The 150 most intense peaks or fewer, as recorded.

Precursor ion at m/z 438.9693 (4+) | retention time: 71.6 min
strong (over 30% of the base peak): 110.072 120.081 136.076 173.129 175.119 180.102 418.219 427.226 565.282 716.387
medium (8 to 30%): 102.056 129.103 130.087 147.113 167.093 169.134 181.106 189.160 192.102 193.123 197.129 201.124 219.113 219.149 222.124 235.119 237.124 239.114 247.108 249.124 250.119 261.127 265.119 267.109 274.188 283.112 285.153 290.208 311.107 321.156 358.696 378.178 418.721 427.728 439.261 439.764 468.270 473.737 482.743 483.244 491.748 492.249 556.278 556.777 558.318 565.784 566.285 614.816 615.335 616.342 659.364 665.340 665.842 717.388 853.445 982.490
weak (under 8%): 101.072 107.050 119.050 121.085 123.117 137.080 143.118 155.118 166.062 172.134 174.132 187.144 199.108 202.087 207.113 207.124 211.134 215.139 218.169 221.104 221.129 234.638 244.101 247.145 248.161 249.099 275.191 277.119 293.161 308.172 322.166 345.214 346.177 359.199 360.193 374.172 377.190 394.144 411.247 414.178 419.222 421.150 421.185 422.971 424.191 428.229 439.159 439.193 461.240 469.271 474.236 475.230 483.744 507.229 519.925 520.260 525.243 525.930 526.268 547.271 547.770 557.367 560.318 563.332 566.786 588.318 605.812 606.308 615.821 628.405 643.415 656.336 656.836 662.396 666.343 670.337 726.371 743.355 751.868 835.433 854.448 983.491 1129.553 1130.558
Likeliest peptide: IM(ox)YTVFEHTFH(cam)VR [0.90]
Mods: oxidation on M2 and carbamidomethylation on H11
Elemental formula: C81H117N21O21S
Theoretical neutral mass: 1751.8454 Da
Precursor mass error: +1.6 ppm
Explained intensity: 66%
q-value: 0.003
Protein match: Glycine--tRNA ligase (GARS1, P41250)
Species: Homo sapiens
Residues whose order the peaks leave open: I1-M2
Labelled peaks: 102.056: immonium E | 110.072: immonium H | 120.081: immonium F | 121.085: immonium F 13C | 136.076: immonium Y | 137.080: immonium Y 13C | 173.129: TV-CO internal | 174.132: TV-CO internal 13C | 175.119: y1 | 197.129: b2-CH4SO | 201.124: TV internal | 219.149: VF-CO internal | 221.104: HT-H2O internal | 221.129: TF-CO internal | 234.638: y3++ | 237.124: YT-CO internal | 239.114: HT internal | 247.108: YT-H2O internal | 247.145: VF internal | 249.099: EH-H2O internal | 249.124: TF internal | 261.127: b2 | 265.119: YT internal | 267.109: EH internal | 274.188: y2 | 275.191: y2 13C | 277.119: FE internal | 283.112: M(ox)Y-CO internal | 285.153: y6+++ | 308.172: y4++ | 311.107: M(ox)Y internal | 358.696: y5++ | 359.199: y5++ 13C | 360.193: b3-CH4SO | 377.190: y8+++ | 414.178: FEH internal | 418.219: y6-H2O++ | 418.721: y6-H2O++ 13C | 419.222: y6-H2O++ 13C2 | 422.971: precursor-CH4SO++++ | 424.191: b3 | 427.226: y6++ | 427.728: y6++ 13C | 428.229: y6++ 13C2 | 461.240: b4-CH4SO | 468.270: y3 | 469.271: y3 13C | 482.743: y7-H2O++ | 483.244: y7-H2O++ 13C | 483.744: y7-H2O++ 13C2 | 491.748: y7++ | 492.249: y7++ 13C | 507.229: b4-H2O | 525.243: b4 | 556.278: y8-H2O++ | 556.777: y8-H2O++ 13C | 565.282: y8++ | 565.784: y8++ 13C | 566.285: y8++ 13C2 | 566.786: y8++ 13C3 | 605.812: y9-H2O++ | 606.308: y9-H2O++ 13C | 614.816: y9++ | 615.335: y4 | 616.342: y4 13C | 656.336: y10-H2O++ | 656.836: y10-H2O++ 13C | 665.340: y10++ | 665.842: y10++ 13C | 666.343: y10++ 13C2 | 716.387: y5 | 717.388: y5 13C | 835.433: y6-H2O | 853.445: y6 | 854.448: y6 13C | 982.490: y7 | 983.491: y7 13C | 1129.553: y8 | 1130.558: y8 13C

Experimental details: The sample is from Homo sapiens. Experimental condition: strain: U2OS; material: cells; treatment: MG132 (proteasome inhibitor); dose: 10 µM; time: 4 h; medium: DMEM with 10% fetal bovine serum; extract: diGly (K-ε-GG) antibody enrichment; fraction: pool P1. Digestion: trypsin. Peptides were fragmented with HCD and the spectra were recorded on Q Exactive.